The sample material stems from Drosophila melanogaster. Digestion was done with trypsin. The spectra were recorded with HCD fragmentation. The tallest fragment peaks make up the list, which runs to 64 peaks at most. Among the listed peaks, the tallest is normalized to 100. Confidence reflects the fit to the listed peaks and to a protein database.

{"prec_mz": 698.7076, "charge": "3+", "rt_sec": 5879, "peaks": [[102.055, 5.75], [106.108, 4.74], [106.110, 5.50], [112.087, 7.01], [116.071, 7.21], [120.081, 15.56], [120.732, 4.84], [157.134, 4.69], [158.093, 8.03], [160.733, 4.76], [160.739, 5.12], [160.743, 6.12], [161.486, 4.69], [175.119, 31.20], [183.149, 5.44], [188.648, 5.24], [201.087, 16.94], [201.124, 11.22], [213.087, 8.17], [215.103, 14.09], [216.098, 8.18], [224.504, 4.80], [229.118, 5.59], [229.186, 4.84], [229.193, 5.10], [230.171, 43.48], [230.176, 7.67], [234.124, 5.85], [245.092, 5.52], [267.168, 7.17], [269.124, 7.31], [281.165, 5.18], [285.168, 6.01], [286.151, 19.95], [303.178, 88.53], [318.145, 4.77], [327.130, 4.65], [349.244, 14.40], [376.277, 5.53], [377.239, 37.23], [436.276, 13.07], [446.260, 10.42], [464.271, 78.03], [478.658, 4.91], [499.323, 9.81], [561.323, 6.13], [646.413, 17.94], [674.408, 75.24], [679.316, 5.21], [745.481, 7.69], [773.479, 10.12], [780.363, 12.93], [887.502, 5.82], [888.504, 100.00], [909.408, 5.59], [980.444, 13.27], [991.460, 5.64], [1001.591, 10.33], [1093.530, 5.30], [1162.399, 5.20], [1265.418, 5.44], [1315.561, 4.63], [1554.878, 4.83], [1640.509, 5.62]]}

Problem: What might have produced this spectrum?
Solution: (tmt)-FSPLVDLIAETNFDQR - 0.99

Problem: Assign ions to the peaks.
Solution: 102.055 is E immonium; 112.087 is R-NH3 immonium; 120.081 is F immonium; 158.093 is y1-NH3; 175.119 is y1; 201.087 is AE internal; 201.124 is DL-CO internal; 215.103 is VD internal; 216.098 is TN internal; 229.118 is DL internal; 230.171 is cleaved tag; 285.168 is y2-H2O; 286.151 is y2-NH3; 303.178 is y2; 349.244 is a1; 377.239 is b1; 436.276 is a2; 446.260 is b2-H2O; 464.271 is b2; 561.323 is b3; 646.413 is a4; 674.408 is b4; 679.316 is y5; 745.481 is a5; 773.479 is b5; 780.363 is y6; 888.504 is b6; 909.408 is y7; 980.444 is y8; 1001.591 is b7; 1093.530 is y9

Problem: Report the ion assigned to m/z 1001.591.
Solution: m/z 1001.591 is assigned as b7, that is, the first 7 residues (FSPLVDL), charge 1+.

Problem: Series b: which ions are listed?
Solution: b1, b2, b3, b4, b5, b6 and b7.

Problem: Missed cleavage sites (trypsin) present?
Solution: Zero missed sites.

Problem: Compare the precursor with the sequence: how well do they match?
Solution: The calculated m/z is 698.7071, so the error is +0.6 ppm.